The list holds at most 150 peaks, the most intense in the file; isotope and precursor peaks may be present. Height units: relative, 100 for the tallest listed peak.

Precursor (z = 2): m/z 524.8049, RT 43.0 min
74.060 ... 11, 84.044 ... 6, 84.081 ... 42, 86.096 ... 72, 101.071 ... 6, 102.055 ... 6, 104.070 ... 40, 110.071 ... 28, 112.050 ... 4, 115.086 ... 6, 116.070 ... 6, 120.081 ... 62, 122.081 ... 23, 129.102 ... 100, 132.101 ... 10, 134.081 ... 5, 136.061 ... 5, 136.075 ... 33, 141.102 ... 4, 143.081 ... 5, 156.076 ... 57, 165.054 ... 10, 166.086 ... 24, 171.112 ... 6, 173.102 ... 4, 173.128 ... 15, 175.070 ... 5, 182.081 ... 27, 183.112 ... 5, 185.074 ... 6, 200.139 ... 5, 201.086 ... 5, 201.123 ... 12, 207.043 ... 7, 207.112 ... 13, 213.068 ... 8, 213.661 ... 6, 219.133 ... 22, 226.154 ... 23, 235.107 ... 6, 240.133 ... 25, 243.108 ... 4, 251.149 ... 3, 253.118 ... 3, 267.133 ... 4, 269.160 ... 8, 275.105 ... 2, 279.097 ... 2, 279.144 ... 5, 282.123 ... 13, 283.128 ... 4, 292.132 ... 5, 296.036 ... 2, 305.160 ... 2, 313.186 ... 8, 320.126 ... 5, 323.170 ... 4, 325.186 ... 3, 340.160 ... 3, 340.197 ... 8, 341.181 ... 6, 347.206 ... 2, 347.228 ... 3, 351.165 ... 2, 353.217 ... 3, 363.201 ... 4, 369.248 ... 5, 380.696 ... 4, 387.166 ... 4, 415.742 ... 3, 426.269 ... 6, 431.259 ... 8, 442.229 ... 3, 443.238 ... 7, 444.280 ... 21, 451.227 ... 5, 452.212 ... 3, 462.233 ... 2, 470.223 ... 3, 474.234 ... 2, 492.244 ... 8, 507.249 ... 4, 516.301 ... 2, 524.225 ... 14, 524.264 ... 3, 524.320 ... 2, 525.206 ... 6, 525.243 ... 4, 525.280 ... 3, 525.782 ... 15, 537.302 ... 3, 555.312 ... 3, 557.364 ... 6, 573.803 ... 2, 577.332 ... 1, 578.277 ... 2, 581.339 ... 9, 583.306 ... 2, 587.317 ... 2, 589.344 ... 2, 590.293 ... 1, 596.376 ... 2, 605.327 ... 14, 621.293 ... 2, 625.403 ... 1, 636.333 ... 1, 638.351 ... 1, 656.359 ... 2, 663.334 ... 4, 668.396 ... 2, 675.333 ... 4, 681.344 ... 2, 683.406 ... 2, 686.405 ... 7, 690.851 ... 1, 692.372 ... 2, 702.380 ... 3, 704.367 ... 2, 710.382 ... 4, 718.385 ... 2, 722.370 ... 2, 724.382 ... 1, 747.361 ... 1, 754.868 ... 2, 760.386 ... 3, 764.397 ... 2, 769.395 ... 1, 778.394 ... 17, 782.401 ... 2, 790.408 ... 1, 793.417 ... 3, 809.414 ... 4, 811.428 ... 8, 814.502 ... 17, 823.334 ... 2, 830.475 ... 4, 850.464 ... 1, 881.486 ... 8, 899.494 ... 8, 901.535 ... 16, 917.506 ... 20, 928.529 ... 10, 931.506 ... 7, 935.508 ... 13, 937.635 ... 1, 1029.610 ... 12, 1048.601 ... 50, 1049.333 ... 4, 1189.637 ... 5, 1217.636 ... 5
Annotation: y1 = 132.10 | y2 = 219.13 | y3 = 347.23 | y4 = 444.28 | y5 = 557.36 | y6 = 686.41 | y7 = 814.50 | y8 = 901.54 | b2 = 235.11 | b3 = 363.20 | b4 = 492.24 | b5 = 605.33 | b6 = 702.38 | b7 = 830.48 | b7++ = 415.74 | b8 = 917.51 | y2-H2O = 201.12 | y4-H2O = 426.27 | y6-H2O = 668.40 | b4-H2O = 474.23 | b5-H2O = 587.32 | b8-H2O = 899.49 | a2 = 207.11 | a5 = 577.33 | parent = 1048.60 | internal-PKS = 313.19 | imm(E-H2O) = 84.04 | imm(K-NH3) = 84.08 | imm(L/I) = 86.10 | imm(E) = 102.06 | imm(F) = 120.08
Suggested sequence: FSKELPKSL
Confidence: very high, 99%
Formula: C49H81N11O14
Error: -1.1 ppm
Matched intensity: 34%
Bond coverage: 8 of 8
Protein's organism: Homo sapiens
Observed mass: 1047.595 Da
Order not shown by the fragments: none

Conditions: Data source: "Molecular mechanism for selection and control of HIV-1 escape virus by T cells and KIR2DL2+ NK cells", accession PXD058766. The study's record names Homo sapiens and Human immunodeficiency virus 1. Sample details: strain: CD4.221-C*12:02; material: B lymphoblastoid cells; treatment: HIV-1 NL4-3 infection; genotype: virus wild type; time: 3 days post infection; extract: HLA class I peptides (W6/32 immunoprecipitation); fraction: even fraction pool. Which protease was used? None; the peptides were measured undigested. Spectra were acquired on Q Exactive HF.